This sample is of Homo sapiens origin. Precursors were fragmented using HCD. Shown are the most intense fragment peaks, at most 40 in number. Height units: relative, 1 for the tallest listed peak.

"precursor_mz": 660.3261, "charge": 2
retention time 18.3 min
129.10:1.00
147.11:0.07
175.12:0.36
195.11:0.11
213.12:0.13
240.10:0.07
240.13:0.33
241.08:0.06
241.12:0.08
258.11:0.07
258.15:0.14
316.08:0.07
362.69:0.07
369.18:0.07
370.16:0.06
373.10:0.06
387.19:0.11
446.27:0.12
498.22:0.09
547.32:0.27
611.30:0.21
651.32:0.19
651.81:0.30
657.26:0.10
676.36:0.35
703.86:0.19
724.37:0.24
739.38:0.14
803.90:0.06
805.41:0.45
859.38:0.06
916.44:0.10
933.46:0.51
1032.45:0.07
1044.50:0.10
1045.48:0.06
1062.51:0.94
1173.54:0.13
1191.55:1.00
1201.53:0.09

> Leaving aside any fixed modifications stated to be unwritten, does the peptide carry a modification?
None.

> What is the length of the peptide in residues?
Residue count: 11.

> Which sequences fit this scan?
- KEEQEETSAIR (confidence 0.99)

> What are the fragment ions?
175.12: y1 | 240.10: internal-EQ-18 | 240.13: b2-18 | 241.12: b2-17 | 258.11: internal-EQ | 258.15: b2 | 369.18: b3-18 | 370.16: b3-17 | 387.19: b3 | 446.27: y4 | 498.22: b4-17 | 547.32: y5 | 651.32: p-18^2 | 651.81: p-17^2 | 676.36: y6 | 805.41: y7 | 916.44: y8-17 | 933.46: y8 | 1032.45: b9 | 1044.50: y9-18 | 1045.48: y9-17 | 1062.51: y9 | 1173.54: y10-18 | 1191.55: y10

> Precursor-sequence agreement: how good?
We calculate m/z 660.3255, so the error is +0.9 ppm.

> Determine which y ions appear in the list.
y1, y4, y5, y6, y7, y8, y9 and y10.

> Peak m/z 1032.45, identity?
What appears at m/z 1032.45 is b9, namely the first 9 residues (KEEQEETSA), charge 1+.